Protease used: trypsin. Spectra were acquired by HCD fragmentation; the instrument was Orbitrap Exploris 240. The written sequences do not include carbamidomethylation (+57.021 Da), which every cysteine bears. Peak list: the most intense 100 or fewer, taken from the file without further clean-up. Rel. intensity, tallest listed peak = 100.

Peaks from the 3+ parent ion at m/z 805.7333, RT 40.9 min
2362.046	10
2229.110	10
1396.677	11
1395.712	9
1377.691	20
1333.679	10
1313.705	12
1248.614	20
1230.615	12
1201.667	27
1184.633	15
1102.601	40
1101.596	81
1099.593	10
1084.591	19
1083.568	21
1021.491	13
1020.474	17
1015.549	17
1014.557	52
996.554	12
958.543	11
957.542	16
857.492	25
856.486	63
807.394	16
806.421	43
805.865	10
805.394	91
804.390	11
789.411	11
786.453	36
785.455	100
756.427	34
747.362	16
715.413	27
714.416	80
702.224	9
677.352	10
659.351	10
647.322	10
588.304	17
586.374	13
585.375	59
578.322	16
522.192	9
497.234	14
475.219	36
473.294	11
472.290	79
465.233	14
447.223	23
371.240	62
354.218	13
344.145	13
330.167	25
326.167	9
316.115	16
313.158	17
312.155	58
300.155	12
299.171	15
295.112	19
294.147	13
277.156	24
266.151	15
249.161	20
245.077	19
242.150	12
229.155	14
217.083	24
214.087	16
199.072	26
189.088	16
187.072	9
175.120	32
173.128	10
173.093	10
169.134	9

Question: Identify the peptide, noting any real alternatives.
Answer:
1. ESLYLADEVFM(ox)SGTAAEITPVR (near certain)

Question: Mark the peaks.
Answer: 175.120 [y1]; 371.240 [y3]; 472.290 [y4]; 585.375 [y5]; 714.416 [y6]; 785.455 [y7]; 856.486 [y8]; 957.542 [y9]; 1014.557 [y10]; 1101.596 [y11]; 1395.712 [y13]; 217.083 [b2]; 330.167 [b3]; 677.352 [b6]; 354.218 [y3-NH3]; 996.554 [y10-H2O]; 1184.633 [y12-CH4SO]; 1230.615 [y12-H2O]; 1377.691 [y13-H2O]; 199.072 [b2-H2O]; 312.155 [b3-H2O]; 475.219 [b4-H2O]; 588.304 [b5-H2O]; 659.351 [b6-H2O]; 189.088 [a2]; 173.093 [int TA]; 187.072 [int AD]; 245.077 [int DE]; 249.161 [int LY-CO]; 277.156 [int LY]; 295.112 [int FM(ox)]; 300.155 [int LAD]; 316.115 [int ADE]; 344.145 [int DEV]; 313.158 [b3-H2O 13C]; 473.294 [y4 13C]; 586.374 [y5 13C]; 786.453 [y7 13C]; 857.492 [y8 13C]; 958.543 [y9 13C]; 1102.601 [y11 13C]

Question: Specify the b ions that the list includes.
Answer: b2, b3 and b6.

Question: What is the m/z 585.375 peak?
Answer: The signal at m/z 585.375 corresponds to y5, namely the last 5 residues (ITPVR), charge 1+.

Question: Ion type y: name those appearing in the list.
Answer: y1, y3, y4, y5, y6, y7, y8, y9, y10, y11 and y13.